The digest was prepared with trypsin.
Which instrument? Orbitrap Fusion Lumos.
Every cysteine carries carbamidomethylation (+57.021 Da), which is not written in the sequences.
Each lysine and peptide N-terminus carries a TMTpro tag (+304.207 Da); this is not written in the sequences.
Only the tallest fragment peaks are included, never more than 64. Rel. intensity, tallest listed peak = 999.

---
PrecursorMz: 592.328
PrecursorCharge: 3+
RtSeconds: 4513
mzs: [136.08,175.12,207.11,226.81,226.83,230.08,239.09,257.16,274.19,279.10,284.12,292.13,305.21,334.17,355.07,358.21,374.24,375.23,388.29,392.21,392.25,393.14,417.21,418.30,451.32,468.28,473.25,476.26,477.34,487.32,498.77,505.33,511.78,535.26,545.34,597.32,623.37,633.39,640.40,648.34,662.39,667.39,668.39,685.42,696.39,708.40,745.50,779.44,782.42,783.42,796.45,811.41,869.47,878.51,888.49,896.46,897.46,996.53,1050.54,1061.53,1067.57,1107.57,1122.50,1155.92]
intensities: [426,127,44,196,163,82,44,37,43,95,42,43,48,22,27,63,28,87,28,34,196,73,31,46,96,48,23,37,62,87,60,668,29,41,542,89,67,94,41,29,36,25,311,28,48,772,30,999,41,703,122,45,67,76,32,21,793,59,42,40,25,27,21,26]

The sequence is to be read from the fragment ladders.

The 3+ precursor ion, m/z 592.328, has neutral mass 1773.962 Da.

y ladder as read from the C-terminus, with water plus a proton (19.018) as the base:
y1 175.12: +156.10 = R
y2 274.19: +99.07 = V
y3 375.23: +101.04 = T
y5 545.34: +170.11 = a gap consistent with A + V, or G + L/I
y6 708.40: +163.06 = Y
y7 779.44: +71.04 = A
y8 878.51: +99.07 = V
y10 1107.57: +229.06 = a gap consistent with D + N
What is left from the last y ion to MH+: 667.40 = a gap (residues unknown)

From the N-terminus, the b series, with one proton (1.007) as its origin:
b1 392.25: +391.24 = S with the terminal +304.21
b2 505.33: +113.08 = L/I
b3 668.39: +163.06 = Y
b4 783.42: +115.03 = D
b5 897.46: +114.04 = N
b6 996.53: +99.07 = V
b7 1067.57: +71.04 = A

From these steps alone: SLYDNVAY<170.11>TVR. L stands for leucine or isoleucine, which have the same mass.

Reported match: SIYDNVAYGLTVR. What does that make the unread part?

170.11: GL, 170.106 by calculation
Its calculated mass is 1773.959 Da, and the precursor gives 1773.962.

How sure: almost certain, 99%
Assignments: y1+ at 175.12, y2+ at 274.19, y3+ at 375.23, y5+ at 545.34, y6+ at 708.40, y7+ at 779.44, y8+ at 878.51, y10+ at 1107.57, b1+ at 392.25, b2+ at 505.33, b3+ at 668.39, b4+ at 783.42, b5+ at 897.46, b6+ at 996.53, b7+ at 1067.57, y2-NH3+ at 257.16, y3-NH3+ at 358.21, b2-H2O+ at 487.32, b7-NH3+ at 1050.54, a2+ at 477.34, a3+ at 640.40, a5+ at 869.47, internal DN at 230.08, internal YD at 279.10, internal AYG at 292.13, internal VAY at 334.17, internal YDN at 393.14, imm Y at 136.08, intact tag at 305.21